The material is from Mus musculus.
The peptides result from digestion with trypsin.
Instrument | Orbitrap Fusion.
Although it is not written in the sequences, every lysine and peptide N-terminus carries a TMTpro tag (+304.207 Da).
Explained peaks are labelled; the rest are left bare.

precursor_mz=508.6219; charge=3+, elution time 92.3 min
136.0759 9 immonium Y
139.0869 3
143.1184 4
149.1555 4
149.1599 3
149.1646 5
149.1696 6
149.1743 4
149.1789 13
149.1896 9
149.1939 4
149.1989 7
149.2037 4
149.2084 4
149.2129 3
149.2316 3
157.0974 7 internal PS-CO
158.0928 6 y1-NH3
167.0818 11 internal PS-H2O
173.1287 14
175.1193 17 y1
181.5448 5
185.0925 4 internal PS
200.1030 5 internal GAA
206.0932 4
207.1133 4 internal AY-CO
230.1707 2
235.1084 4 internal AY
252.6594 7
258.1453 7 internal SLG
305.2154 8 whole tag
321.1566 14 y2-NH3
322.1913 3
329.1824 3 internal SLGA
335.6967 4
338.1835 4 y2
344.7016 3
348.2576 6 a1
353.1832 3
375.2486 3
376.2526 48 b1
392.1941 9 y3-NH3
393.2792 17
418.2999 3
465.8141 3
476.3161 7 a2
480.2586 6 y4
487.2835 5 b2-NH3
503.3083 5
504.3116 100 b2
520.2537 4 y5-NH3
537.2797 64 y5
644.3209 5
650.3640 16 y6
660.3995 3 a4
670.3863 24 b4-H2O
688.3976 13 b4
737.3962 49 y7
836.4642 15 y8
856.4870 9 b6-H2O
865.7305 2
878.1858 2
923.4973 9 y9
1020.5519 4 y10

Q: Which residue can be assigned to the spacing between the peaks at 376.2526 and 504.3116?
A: Gap of 128.0590 observed, consistent with residue mass 128.0586 for glutamine (Q).

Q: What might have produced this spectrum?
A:
1. AQPSVSLGAAYR - 0.99

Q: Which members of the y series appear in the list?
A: y1, y2, y4, y5, y6, y7, y8, y9 and y10.

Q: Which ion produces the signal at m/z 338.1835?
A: Assignment for m/z 338.1835: y2, i.e. the last 2 residues (YR), charge 1+.

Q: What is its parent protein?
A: RNA-binding protein 14 (Rbm14, Q8C2Q3), residues 239 to 250; the same sequence is also encoded elsewhere (other genes: 1).

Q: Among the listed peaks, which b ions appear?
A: b1, b2 and b4.